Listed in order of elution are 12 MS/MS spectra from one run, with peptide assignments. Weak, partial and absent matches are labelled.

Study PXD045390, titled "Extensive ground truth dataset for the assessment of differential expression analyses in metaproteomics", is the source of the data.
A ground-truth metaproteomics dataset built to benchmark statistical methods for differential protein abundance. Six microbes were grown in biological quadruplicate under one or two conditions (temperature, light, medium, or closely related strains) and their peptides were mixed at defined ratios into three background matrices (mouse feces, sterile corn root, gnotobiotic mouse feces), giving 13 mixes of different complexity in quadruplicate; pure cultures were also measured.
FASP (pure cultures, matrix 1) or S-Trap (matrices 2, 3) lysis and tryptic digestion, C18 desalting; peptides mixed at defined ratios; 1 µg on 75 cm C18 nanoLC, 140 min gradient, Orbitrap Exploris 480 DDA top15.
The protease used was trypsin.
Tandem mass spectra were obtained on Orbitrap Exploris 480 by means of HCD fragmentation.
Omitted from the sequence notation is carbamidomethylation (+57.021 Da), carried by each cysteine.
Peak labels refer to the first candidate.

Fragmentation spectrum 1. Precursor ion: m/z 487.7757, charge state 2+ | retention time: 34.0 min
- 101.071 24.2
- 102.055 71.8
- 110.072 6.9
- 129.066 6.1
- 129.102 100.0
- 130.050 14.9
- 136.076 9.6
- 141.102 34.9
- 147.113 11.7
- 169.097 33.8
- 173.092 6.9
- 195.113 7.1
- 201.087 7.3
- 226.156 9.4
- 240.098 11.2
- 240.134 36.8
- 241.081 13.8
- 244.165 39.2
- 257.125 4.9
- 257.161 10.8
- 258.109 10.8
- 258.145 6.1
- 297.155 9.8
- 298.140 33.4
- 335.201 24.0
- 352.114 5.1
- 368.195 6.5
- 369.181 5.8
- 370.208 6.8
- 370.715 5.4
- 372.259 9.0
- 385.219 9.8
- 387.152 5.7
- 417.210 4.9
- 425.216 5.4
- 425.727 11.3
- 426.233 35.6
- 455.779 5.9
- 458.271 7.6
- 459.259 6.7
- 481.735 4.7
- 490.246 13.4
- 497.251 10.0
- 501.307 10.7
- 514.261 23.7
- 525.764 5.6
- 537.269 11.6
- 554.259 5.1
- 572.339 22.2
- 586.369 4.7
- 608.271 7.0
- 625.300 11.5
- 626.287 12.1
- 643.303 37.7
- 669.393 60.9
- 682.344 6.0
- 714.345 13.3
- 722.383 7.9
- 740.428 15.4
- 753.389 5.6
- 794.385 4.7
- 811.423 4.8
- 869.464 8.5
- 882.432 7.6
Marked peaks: none
Possible identities: unassigned
Observed mass: 973.537 Da
A peptide near this m/z would explain some peaks: KQQEEAPAEKPAQQEAPAEKPK/5 at m/z 487.25, with y_1 = 147.113; y_2 = 244.165; b_2 = 257.161; y_3 = 372.259; b_3 = 385.219; y_4 = 501.307; b_4 = 514.261; y_5 = 572.339; b_5 = 643.303; y_6 = 669.393; b_6 = 714.345; y_7 = 740.428; b_8 = 882.432

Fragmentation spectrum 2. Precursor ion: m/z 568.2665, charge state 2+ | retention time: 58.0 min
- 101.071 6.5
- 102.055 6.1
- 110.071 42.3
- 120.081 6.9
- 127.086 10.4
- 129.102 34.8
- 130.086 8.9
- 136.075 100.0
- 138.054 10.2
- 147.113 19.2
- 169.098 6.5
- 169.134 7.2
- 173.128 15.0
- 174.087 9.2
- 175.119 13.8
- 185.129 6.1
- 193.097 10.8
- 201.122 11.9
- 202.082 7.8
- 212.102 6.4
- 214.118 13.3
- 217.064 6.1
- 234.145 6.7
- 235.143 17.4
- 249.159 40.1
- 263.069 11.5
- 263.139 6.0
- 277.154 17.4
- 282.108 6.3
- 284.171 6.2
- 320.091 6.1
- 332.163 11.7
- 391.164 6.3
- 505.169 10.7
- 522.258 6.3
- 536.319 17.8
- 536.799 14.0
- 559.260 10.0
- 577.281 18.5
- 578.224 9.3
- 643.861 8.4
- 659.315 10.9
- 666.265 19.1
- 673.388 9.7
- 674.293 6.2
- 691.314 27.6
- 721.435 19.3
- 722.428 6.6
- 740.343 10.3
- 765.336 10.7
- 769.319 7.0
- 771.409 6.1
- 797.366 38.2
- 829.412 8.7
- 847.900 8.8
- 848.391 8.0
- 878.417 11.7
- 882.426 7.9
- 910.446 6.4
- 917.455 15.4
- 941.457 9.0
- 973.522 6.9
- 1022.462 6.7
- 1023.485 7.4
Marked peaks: y_1 = 175.119; y_5 = 666.265; y_6 = 765.336; y_7 = 878.417; a_1 = 101.071; precursor-18(2+) = 559.260; imm(E) = 102.055
Possible identities:
#1 QELVEMCAR (65%)
Observed mass: 1134.518 Da

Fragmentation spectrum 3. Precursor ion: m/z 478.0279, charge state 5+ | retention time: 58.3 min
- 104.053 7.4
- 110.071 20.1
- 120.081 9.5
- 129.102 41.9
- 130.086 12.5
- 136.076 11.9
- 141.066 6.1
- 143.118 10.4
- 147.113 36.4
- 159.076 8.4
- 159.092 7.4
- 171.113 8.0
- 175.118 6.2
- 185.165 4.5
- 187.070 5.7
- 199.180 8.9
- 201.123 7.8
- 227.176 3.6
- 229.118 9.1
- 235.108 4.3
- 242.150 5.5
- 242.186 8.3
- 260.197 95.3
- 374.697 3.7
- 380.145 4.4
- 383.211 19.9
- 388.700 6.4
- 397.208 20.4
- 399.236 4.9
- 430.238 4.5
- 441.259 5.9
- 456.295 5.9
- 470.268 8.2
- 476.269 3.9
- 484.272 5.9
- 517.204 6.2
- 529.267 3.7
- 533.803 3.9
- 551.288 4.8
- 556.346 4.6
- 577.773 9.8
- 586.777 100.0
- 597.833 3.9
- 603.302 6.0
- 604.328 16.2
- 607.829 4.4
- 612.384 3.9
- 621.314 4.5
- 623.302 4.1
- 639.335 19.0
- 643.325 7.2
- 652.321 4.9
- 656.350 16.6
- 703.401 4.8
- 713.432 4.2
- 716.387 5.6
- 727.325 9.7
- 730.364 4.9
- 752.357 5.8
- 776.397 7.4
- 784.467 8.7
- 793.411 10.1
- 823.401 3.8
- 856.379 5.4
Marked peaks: none
Possible identities: unknown
Observed mass: 2385.103 Da
A peptide near this m/z would explain some peaks: RIEAWHYTDLK/3 at m/z 477.92, with y_1 = 147.113; y_2 = 260.197; b_3 = 399.236; y_4 = 476.269; y_5 = 639.335; b_5 = 656.350; y_6 = 776.397; b_6 = 793.411

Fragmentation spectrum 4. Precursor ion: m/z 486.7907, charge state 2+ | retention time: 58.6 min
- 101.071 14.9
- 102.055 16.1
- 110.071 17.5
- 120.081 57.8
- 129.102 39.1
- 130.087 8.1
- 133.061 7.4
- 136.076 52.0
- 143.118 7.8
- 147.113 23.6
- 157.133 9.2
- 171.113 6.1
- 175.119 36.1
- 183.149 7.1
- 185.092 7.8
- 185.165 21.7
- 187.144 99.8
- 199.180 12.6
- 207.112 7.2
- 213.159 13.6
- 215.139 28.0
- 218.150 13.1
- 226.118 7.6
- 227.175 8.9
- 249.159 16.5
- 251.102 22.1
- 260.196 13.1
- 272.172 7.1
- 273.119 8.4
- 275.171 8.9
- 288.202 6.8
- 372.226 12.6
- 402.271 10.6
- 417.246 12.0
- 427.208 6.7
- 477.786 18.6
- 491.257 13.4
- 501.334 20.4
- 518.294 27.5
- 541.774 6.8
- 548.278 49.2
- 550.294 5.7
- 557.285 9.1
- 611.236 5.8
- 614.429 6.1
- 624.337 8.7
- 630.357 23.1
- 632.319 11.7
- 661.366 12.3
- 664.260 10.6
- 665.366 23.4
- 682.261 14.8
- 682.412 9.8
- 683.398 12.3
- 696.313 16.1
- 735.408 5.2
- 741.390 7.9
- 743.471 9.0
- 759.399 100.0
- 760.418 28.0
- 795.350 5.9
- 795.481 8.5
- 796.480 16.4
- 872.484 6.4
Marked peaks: y_1 = 147.113; y_2 = 218.150; y_4 = 402.271; y_5 = 501.334; y_6 = 614.429; y_7 = 743.471; y_1-18 = 129.102; y_1-17 = 130.087; b_6-18 = 624.337; a_1 = 101.071; precursor-18(2+) = 477.786; imm(E) = 102.055
Possible identities:
#1 QTEIVAIAK (90%)
Theoretical neutral mass: 971.5651 Da
Intensity explained: 17%
Bonds covered: 6 of 8
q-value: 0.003
Observed mass: 971.567 Da
Looks chimeric with: TGNKPIALLGGATSR/3 at m/z 485.95, with y_1 = 175.119; b_3 = 273.119; y_5 = 491.257; y_6 = 548.278; y_7 = 661.366

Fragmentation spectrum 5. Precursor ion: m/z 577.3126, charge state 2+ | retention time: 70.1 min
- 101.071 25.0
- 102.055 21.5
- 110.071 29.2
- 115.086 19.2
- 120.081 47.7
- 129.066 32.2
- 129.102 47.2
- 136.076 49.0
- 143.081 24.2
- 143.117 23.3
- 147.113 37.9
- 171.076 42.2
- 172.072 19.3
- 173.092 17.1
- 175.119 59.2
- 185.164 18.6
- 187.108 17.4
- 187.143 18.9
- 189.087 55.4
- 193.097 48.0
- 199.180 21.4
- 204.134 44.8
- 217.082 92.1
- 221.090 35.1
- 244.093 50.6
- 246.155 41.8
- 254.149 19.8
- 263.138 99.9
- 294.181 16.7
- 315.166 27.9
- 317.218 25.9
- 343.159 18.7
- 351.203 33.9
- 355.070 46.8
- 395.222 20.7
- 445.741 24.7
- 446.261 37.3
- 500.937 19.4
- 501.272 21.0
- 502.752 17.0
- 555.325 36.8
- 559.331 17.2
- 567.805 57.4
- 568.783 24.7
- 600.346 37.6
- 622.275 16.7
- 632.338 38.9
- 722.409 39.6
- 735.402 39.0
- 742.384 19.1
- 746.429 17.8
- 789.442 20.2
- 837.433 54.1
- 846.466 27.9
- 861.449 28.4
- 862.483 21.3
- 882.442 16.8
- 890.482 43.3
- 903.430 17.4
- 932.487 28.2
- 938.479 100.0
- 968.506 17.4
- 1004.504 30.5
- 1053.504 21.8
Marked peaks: none
Possible identities: none found
Observed mass: 1152.611 Da
A peptide near this m/z would explain some peaks: TDTDYIEIGK/2 at m/z 577.78, with y_1 = 147.113; y_2 = 204.134; b_2 = 217.082; y_3 = 317.218; y_4 = 446.261; y_6 = 722.409; y_7 = 837.433; y_8 = 938.479; y_9 = 1053.504

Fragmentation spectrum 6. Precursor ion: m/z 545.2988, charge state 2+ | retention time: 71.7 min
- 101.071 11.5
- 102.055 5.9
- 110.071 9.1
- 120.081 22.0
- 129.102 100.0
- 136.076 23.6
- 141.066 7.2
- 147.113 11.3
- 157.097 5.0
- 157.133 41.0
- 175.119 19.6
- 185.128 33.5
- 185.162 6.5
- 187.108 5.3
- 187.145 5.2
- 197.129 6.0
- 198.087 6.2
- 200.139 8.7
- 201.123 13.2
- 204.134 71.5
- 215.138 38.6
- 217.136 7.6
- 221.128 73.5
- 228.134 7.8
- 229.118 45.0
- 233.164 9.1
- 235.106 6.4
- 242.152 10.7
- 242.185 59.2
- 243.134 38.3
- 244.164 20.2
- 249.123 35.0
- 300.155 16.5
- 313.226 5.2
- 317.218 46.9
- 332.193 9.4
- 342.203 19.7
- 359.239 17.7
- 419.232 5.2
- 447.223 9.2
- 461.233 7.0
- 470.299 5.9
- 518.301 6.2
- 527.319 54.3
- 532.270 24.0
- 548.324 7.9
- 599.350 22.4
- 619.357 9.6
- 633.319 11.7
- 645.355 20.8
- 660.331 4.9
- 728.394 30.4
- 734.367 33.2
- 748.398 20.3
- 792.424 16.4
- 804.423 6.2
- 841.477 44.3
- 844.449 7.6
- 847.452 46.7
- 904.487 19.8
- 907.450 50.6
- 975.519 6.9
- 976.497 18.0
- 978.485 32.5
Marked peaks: y_1 = 147.113; y_2 = 244.164; y_6 = 599.350; y_7 = 728.394; y_8 = 841.477; b_2 = 249.123; y_1-18 = 129.102; a_2 = 221.128; imm(Q) = 101.071; imm(E) = 102.055; imm(F) = 120.081
Possible identities:
#1 TFLEGGQLPK (80%)
Observed mass: 1088.583 Da
Looks chimeric with: IADFLAEQGK/2 at m/z 546.29, with b_2 = 185.128; y_2 = 204.134; b_3 = 300.155; y_3 = 332.193; b_4 = 447.223; y_4 = 461.233; y_5 = 532.270; y_6 = 645.355; y_7 = 792.424; y_8 = 907.450; y_9 = 978.485

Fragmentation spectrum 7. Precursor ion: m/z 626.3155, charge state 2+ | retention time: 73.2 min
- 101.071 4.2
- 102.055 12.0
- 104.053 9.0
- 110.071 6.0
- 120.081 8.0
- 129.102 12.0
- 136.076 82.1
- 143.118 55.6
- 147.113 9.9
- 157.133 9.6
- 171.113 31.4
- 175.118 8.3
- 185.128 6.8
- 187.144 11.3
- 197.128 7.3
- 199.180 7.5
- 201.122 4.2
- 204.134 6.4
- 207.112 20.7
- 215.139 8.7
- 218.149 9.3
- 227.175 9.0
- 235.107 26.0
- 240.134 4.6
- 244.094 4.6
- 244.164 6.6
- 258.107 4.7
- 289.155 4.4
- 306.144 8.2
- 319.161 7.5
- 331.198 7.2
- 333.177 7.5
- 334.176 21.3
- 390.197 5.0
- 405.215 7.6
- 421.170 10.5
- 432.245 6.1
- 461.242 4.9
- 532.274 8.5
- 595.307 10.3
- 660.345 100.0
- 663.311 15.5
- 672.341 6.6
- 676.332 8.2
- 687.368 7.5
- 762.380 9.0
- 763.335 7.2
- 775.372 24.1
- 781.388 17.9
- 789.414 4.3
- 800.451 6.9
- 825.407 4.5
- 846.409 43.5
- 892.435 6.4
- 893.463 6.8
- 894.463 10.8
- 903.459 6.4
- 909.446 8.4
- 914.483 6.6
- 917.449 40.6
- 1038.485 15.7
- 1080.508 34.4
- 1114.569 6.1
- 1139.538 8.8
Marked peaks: none
Possible identities: no confident match
Observed mass: 1250.616 Da
A peptide near this m/z would explain some peaks: LTEQWYVDAK/2 at m/z 626.81, with y_1 = 147.113; b_2 = 215.139; y_2 = 218.149; y_3 = 333.177; y_4 = 432.245; y_5 = 595.307; y_6 = 781.388; y_7 = 909.446; y_8 = 1038.485; y_9 = 1139.538

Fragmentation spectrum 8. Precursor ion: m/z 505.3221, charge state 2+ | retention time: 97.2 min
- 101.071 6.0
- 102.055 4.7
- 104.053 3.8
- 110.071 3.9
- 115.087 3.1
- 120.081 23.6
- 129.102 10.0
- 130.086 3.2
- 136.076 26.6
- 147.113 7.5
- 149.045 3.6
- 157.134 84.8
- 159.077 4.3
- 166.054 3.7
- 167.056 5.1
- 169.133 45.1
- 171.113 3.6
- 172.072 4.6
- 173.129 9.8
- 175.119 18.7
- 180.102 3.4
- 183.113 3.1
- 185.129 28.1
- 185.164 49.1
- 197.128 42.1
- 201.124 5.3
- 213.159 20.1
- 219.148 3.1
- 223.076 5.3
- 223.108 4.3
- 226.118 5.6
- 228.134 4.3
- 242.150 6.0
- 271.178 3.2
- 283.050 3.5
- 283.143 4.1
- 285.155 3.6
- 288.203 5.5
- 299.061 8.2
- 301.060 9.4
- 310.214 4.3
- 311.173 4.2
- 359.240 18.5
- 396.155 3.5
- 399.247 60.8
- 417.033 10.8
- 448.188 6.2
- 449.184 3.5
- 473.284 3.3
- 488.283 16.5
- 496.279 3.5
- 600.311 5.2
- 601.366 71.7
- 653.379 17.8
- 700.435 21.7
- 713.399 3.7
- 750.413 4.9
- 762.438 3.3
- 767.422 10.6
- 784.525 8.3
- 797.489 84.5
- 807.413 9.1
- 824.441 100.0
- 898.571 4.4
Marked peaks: y_1 = 175.119; y_2 = 288.203; y_3 = 359.240; y_4 = 488.283; y_5 = 601.366; y_6 = 700.435; y_7 = 797.489; y_7(2+) = 399.247; b_2 = 213.159; b_3 = 310.214; y_2-17 = 271.178; a_2 = 185.164; imm(E) = 102.055
Possible identities:
#1 VLPVIEALR (98%)
Theoretical neutral mass: 1008.6332 Da
Intensity explained: 39%
Bonds covered: 7 of 8
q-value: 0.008
Observed mass: 1008.630 Da
Looks chimeric with: ALGNFFAIR/2 at m/z 504.78, with b_2 = 185.129; b_3 = 242.150; y_5 = 653.379; y_6 = 767.422; y_7 = 824.441

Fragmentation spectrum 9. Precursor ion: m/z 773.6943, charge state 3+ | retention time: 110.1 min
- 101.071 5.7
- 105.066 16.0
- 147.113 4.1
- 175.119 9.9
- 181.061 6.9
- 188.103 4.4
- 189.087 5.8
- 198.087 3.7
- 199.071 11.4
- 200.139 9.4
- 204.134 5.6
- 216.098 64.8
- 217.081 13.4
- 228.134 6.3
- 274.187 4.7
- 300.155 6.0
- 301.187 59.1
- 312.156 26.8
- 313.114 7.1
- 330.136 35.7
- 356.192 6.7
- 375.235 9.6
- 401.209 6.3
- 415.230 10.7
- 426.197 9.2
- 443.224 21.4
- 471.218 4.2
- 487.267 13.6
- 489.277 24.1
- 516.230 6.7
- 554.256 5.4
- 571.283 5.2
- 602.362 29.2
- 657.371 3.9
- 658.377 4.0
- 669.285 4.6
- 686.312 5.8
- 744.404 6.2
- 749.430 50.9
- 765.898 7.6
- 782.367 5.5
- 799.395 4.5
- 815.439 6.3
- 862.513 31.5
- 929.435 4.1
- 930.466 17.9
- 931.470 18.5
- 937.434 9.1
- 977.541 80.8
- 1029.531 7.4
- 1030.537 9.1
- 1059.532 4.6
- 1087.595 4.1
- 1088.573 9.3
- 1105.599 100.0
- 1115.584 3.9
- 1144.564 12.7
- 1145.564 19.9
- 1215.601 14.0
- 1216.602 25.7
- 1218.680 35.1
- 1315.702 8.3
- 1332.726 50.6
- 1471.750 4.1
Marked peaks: none
Possible identities: unidentified
Observed mass: 2318.061 Da
A peptide near this m/z would explain some peaks: SQNLQDLFLNTVR/2 at m/z 774.41, with y_1 = 175.119; b_2 = 216.098; y_2 = 274.187; y_3 = 375.235; b_4 = 443.224; y_4 = 489.277; b_5 = 571.283; y_5 = 602.362; b_6 = 686.312; y_6 = 749.430; b_7 = 799.395; y_7 = 862.513; y_8 = 977.541; y_9 = 1105.599; y_10 = 1218.680; y_11 = 1332.726

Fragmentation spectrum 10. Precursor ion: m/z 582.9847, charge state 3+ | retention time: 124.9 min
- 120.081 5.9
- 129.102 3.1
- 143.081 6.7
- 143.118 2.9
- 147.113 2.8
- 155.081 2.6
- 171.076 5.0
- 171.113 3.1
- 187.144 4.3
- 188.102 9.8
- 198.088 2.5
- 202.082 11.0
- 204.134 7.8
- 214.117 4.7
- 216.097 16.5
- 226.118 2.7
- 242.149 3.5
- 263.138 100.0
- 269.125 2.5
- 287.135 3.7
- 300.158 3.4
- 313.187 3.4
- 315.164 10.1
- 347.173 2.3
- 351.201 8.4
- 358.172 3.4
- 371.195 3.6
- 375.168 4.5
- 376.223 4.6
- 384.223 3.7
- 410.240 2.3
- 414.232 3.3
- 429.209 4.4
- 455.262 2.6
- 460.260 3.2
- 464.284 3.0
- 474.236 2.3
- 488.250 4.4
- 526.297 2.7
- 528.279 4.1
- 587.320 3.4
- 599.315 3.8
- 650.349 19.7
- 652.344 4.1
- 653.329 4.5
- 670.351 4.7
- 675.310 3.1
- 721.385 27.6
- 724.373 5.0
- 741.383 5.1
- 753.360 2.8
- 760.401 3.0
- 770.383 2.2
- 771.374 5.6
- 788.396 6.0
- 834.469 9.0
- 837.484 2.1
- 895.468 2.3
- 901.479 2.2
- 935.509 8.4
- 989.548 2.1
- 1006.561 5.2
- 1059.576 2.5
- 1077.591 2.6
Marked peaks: y_1 = 147.113; y_2 = 204.134; y_3 = 351.201; y_4 = 464.284; y_6 = 650.349; y_7 = 721.385; y_8 = 834.469; y_9 = 935.509; y_10 = 1006.561; y_11 = 1077.591; b_2 = 216.097; b_3 = 287.135; b_4 = 358.172; b_5 = 429.209; b_6 = 528.279; b_7 = 599.315; b_8 = 670.351; b_9 = 741.383; y_1-18 = 129.102; y_11-18 = 1059.576; b_2-18 = 198.088; b_3-18 = 269.125; b_8-18 = 652.344; b_8-17 = 653.329; b_11-18 = 895.468; a_2 = 188.102; AA internal = 143.081; AV-28 internal = 143.118; AV internal = 171.113; AAA internal = 214.117; AAV internal = 242.149; AAAV internal = 313.187; TAAA internal = 315.164; LAGE internal = 371.195; imm(F) = 120.081
Possible identities:
#1 NTAAAVAAAATLAGELFGK (65%)
#2 NTAAAVAAAATLAADLFGK (35%)
Observed mass: 1745.932 Da

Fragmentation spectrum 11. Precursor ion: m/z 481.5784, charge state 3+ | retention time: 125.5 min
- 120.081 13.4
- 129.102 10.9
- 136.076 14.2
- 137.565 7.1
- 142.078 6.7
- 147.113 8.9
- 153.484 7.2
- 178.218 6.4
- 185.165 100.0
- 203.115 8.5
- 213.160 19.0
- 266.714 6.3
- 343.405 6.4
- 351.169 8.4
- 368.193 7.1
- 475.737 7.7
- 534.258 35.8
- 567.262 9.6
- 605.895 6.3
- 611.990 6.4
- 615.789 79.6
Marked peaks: none
Possible identities: no reliable match
Observed mass: 1441.713 Da

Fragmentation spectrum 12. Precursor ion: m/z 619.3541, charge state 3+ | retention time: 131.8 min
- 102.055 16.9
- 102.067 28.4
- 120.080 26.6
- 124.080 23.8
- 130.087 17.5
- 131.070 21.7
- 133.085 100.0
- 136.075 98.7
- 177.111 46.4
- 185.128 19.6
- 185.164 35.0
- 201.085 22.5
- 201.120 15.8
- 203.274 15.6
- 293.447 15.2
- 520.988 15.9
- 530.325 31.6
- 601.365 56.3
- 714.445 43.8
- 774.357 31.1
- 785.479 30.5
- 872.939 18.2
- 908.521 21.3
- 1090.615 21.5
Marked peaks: y_4 = 530.325; y_5 = 601.365; y_6 = 714.445; y_7 = 785.479; y_10 = 1090.615; a_2 = 185.164; IA internal = 185.128; AE internal = 201.085; imm(E) = 102.055; imm(Y) = 136.075
Possible identities:
#1 VLIDPDIAAYALAEIIR (90%)
Theoretical neutral mass: 1855.0455 Da
Intensity explained: 49%
Bonds covered: 5 of 16
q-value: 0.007
Observed mass: 1855.040 Da